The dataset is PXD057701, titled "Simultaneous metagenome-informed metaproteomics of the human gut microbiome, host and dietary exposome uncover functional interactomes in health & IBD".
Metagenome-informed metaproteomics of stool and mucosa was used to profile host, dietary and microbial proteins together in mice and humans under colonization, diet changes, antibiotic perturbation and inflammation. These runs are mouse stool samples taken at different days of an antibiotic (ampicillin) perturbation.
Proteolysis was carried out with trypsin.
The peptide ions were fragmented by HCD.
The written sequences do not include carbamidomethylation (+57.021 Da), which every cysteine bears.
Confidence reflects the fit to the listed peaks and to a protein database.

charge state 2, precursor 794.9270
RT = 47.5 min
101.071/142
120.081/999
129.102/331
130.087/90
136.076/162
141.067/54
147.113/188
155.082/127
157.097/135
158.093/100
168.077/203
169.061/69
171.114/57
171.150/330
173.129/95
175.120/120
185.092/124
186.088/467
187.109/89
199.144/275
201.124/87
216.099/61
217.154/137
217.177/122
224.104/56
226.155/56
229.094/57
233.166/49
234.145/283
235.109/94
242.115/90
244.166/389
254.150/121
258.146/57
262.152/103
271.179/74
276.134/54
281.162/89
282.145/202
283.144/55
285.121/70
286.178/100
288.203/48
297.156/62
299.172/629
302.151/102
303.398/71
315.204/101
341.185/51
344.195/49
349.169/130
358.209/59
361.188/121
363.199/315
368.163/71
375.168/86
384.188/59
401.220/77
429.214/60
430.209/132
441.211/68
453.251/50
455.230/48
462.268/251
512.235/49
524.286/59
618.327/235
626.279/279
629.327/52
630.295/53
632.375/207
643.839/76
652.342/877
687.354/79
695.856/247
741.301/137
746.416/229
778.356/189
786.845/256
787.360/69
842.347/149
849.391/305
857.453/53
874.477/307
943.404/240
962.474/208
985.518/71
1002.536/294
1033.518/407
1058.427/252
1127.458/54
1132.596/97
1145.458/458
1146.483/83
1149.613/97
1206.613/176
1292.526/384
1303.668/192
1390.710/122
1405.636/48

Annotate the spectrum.
175.120 (y1 +R); 262.152 (y2 +S); 363.199 (y3 +T); 462.268 (y4 +V); 632.375 (y6 +GI); 746.416 (y7 +N); 874.477 (y8 +Q); 1002.536 (y9 +Q); 1149.613 (y10 +F); 1206.613 (y11 +G); 1303.668 (y12 +P); 652.342 (y12^2); 1390.710 (y13 +S); 695.856 (y13^2); 199.144 (b2 +VV); 286.178 (b3 +S); 158.093 (y1-17); 857.453 (y8-17); 985.518 (y9-17); 171.150 (a2); 224.104 (int SPG-18); 242.115 (int SPG); 302.151 (int PGF); 341.185 (int VSPG); 430.209 (int PGFQ); 101.071 (Q immonium); 120.081 (F immonium)

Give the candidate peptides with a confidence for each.
VVSPGFQQNGIVTSR (prob. 0.99)
Another precursor seems to contribute: GVTGGSVAIACPYNPK, charge 2, m/z 795.90; its peaks: 147.113 (y1); 157.097 (b2); 244.166 (y2); 258.146 (b3); 358.209 (y3); 618.327 (y5); 629.327 (b8); 778.356 (y6); 849.391 (y7); 962.474 (y8); 1033.518 (y9)